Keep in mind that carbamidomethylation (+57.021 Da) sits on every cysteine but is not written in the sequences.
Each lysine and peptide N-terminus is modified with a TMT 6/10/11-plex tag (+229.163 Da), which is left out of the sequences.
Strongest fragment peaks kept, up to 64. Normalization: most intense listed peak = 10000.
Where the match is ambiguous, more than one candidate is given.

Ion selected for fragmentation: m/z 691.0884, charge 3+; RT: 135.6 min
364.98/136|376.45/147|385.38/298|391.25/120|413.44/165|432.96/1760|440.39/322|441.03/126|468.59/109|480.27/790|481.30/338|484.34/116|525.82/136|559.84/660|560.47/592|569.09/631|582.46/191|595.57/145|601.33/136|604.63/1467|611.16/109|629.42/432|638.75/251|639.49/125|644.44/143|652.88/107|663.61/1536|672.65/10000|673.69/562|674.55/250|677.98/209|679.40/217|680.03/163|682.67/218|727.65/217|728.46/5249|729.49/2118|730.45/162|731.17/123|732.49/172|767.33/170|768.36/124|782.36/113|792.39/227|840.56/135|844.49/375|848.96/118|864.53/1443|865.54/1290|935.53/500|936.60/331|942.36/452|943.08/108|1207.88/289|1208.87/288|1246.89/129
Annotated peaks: y3 385.38, y8 864.53, y8²⁺ 432.96, y9 935.53, y13²⁺ 672.65, b5 629.42, b6 728.46, b10²⁺ 569.09, b11 1207.88, b11²⁺ 604.63, y13-H2O²⁺ 663.61, b10-H2O²⁺ 559.84, b6+i 729.49, y9+i 936.60
Interpretation: GASALVPPTIAPPSVVPLR
Confidence in the match: fairly high, 90%
Formula: C93[13C]4H164N23[15N]O25 | Mass error: +1.4 ppm | Explained intensity: 73% | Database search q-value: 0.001 | Source protein: Highly reducing polyketide synthase sdnO (PAPYR_8743, A0ABQ8UFG9) | Position in protein: 2422-2440 | Observed mass: 2070.243 Da

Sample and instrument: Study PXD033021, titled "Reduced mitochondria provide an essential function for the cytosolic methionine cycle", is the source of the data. The origin of the sample is Paratrimastix pyriformis. Sample details: material: cells; tmt channels: differential centrifugation subcellular fractions (LOPIT). The proteins underwent trypsin digestion. Instrument used: Orbitrap Fusion. Fragmentation used: CID. Expect fragment mass errors of up to 0.5 m/z.